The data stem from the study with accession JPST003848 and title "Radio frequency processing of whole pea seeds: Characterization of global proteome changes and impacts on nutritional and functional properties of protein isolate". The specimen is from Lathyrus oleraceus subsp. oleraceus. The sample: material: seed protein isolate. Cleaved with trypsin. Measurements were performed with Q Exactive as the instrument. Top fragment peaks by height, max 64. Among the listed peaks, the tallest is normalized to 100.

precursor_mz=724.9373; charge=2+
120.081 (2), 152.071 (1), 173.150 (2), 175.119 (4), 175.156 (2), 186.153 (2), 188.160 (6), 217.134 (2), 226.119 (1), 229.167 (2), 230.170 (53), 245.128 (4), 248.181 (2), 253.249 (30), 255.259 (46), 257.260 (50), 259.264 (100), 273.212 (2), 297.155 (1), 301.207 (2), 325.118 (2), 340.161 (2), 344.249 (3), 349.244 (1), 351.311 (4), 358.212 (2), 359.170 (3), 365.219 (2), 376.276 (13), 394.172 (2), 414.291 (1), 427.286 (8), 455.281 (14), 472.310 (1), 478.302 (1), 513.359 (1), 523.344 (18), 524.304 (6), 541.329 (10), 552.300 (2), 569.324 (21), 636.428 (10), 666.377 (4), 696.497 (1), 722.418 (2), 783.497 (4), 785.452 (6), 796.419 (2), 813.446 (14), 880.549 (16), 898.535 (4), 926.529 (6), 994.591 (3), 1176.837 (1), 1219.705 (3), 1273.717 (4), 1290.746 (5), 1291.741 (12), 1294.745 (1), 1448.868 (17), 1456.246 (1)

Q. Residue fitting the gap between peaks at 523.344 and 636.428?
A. Delta = 113.084; match: leucine or isoleucine (L/I) (residue mass 113.084).

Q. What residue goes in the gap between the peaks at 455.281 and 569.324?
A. A gap of 114.043 fits asparagine (N), residue mass 114.043.

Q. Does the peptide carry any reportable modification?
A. Yes. What should be reported: a TMT 6/10/11-plex tag on the N-terminus and a TMT 6/10/11-plex tag on K8.

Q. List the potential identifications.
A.
1) [+229.1629]-PQNPFIFK[+229.1629]: 99%

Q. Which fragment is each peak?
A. 120.081 imm. F; 230.170 whole tag; 340.161 int. QNP; 358.212 int. PFI; 359.170 int. NPF; 376.276 y1; 427.286 a2; 455.281 b2; 523.344 y2; 541.329 a3; 552.300 b3-NH3; 569.324 b3; 636.428 y3; 666.377 b4; 783.497 y4; 785.452 a5; 796.419 b5-NH3; 813.446 b5; 880.549 y5; 898.535 a6; 926.529 b6; 994.591 y6; 1448.868 p

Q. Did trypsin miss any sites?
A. No site was missed.

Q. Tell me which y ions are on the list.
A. y1, y2, y3, y4, y5 and y6.

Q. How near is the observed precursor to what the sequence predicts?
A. Error in ppm: +0.5 (calculated m/z 724.9369).

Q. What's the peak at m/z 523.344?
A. m/z 523.344 represents y2, namely the last 2 residues (FK), charge 1+.